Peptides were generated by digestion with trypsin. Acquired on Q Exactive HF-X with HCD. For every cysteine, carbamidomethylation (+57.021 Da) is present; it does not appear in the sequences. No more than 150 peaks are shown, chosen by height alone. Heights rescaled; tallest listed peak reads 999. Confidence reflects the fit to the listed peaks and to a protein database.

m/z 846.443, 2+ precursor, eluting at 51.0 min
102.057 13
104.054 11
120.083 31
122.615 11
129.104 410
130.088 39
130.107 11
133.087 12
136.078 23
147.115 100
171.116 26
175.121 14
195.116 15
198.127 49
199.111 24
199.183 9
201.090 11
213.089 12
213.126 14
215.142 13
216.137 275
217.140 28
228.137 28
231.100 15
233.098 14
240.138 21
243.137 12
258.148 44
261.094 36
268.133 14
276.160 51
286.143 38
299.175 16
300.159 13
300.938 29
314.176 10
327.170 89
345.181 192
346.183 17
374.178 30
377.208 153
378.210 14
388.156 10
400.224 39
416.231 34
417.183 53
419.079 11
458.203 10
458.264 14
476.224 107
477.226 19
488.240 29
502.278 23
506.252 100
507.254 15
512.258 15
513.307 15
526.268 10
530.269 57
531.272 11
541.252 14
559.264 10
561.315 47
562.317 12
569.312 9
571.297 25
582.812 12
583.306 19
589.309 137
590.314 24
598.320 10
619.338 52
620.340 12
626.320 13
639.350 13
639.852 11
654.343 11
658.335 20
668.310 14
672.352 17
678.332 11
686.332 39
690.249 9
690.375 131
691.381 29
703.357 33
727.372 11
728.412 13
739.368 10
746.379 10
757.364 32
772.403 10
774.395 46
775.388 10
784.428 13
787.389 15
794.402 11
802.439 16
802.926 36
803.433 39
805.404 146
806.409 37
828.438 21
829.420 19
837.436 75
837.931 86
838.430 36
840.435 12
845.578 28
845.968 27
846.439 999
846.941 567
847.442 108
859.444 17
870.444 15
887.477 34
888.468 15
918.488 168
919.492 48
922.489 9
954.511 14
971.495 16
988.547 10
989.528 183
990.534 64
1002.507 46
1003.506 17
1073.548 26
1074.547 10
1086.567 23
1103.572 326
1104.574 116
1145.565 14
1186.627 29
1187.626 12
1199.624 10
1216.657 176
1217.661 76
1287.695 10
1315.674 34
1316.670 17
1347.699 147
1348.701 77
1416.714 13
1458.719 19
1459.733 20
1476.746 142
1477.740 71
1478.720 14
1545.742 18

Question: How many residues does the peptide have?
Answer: Its length is 15 residues.

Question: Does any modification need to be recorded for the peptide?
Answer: No modification to report.

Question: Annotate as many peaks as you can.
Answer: y1 at 147.115, y2 at 276.160, y3 at 377.208, y4 at 506.252, y5 at 619.338, y6 at 690.375, y7 at 805.404, y8 at 918.488, y9 at 989.528, y10 at 1103.572, y11 at 1216.657, y12 at 1347.699, y13 at 1476.746, y14²⁺ at 802.926, b2 at 216.137, b3 at 345.181, b4 at 476.224, b5 at 589.309, b6 at 703.357, b7 at 774.395, b8 at 887.477, b9 at 1002.507, b10 at 1073.548, b11 at 1186.627, b12 at 1315.674, b12²⁺ at 658.335, b13 at 1416.714, y1-H2O at 129.104, y1-NH3 at 130.088, y2-H2O at 258.148, y4-H2O at 488.240, y7-H2O at 787.389, y11-NH3 at 1199.624, b2-H2O at 198.127, b2-NH3 at 199.111, b3-H2O at 327.170, b5-H2O at 571.297, b6-NH3 at 686.332, b7-NH3 at 757.364, b8-NH3 at 870.444, a5 at 561.315, precursor-H2O²⁺ at 837.436, precursor-NH3²⁺ at 837.931, precursor²⁺ at 846.439, internal ET-H2O at 213.089, internal LE-CO at 215.142, internal LN at 228.137, internal ET at 231.100, internal EM-CO at 233.098, internal LE at 243.137, internal EM at 261.094, internal LNA at 299.175, internal ALD at 300.159, internal ALE at 314.176, internal EML at 374.178, internal KEML at 502.278, imm E at 102.057, imm M at 104.054, y1-H2O isotope at 130.107, b2 isotope at 217.140, b3 isotope at 346.183, y3 isotope at 378.210, b4 isotope at 477.226, y4 isotope at 507.254, a5 isotope at 562.317, b5 isotope at 590.314, y5 isotope at 620.340, y6 isotope at 691.381, y14²⁺ isotope at 803.433, y7 isotope at 806.409, precursor-NH3²⁺ isotope at 838.430, precursor²⁺ isotope at 846.941, precursor²⁺ 2nd isotope at 847.442, y8 isotope at 919.492, y9 isotope at 990.534, b9 isotope at 1003.506, b10 isotope at 1074.547, y10 isotope at 1104.574, b11 isotope at 1187.626, y11 isotope at 1217.661, b12 isotope at 1316.670, y12 isotope at 1348.701, y13 isotope at 1477.740

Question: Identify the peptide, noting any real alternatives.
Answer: SKEMLNALDALETEK
Probability correct: 99%
Also possible: none found
Probably co-isolated: FQLAGHHPYILIGGATGTIGDPSGR, 3+, precursor 845.79. Ions: y1 at 175.121, y4 at 416.231, b6 at 654.343, y9 at 859.444, y13 at 1145.565